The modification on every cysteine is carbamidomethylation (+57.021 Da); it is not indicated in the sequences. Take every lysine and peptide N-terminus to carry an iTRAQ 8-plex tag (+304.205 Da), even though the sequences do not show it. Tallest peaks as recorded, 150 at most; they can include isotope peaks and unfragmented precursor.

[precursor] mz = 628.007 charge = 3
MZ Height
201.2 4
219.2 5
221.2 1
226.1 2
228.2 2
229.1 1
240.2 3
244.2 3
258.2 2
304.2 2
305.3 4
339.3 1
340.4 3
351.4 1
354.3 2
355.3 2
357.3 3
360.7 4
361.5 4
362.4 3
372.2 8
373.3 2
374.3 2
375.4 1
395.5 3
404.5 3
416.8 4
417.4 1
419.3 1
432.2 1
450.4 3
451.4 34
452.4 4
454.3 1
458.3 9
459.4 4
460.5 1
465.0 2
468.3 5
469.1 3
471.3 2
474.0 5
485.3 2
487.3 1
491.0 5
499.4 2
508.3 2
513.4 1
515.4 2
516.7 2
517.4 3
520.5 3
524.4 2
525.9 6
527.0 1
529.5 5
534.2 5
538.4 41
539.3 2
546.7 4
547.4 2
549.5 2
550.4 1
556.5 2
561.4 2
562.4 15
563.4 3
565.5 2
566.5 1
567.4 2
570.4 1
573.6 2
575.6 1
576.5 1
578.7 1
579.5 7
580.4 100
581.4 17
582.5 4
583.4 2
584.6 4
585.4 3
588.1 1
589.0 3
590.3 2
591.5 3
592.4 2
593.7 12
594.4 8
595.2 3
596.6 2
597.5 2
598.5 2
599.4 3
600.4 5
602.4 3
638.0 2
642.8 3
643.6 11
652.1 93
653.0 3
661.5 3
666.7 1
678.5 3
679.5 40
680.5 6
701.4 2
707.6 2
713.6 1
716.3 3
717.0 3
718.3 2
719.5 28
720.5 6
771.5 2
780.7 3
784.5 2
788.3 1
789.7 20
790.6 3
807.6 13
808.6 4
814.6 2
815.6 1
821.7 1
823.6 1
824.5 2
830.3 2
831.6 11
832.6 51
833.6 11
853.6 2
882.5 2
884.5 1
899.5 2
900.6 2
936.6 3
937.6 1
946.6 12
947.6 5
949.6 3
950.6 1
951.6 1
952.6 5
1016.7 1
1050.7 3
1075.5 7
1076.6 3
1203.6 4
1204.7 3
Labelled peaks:
580.4  y2
652.1  b10²⁺
832.6  b6
538.4  b8²⁺
679.5  y3
451.4  y1
719.5  b5
581.4  y2 isotope
562.4  y2-H2O
807.6  y4
946.6  b7
593.7  b9-H2O²⁺
833.6  b6 isotope
1075.5  b8
525.9  y6²⁺
680.5  y3 isotope
720.5  b5 isotope
947.6  b7 isotope
808.6  y4 isotope
452.4  y1 isotope
1203.6  b9
1076.6  b8 isotope
936.6  y5
1204.7  b9 isotope
1050.7  y6
661.5  y3-H2O
937.6  y5 isotope
Best candidate: GGDGQINEQVEK (prob. 0.99)
Modified residues: only the fixed ones; Formula: C65[13C]14H132N22[15N]2O28; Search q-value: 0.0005; Protein: Peroxisomal membrane protein PEX14 (Pex14, Q642G4); Neutral mass: 1880.999 Da; Stretches of unproven order: G1-Q5

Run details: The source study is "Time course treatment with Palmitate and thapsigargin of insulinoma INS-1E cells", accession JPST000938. The sample originates from Rattus rattus. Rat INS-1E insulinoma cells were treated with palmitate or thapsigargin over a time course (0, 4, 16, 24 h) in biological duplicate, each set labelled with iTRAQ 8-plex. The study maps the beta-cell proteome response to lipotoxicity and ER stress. Sample conditions: material: INS-1E insulinoma cells; strain: INS-1E. enzyme=trypsin. How were the spectra acquired? On LTQ Orbitrap Velos, using CID. Fragments were measured at unit resolution, so match them within 0.5 m/z.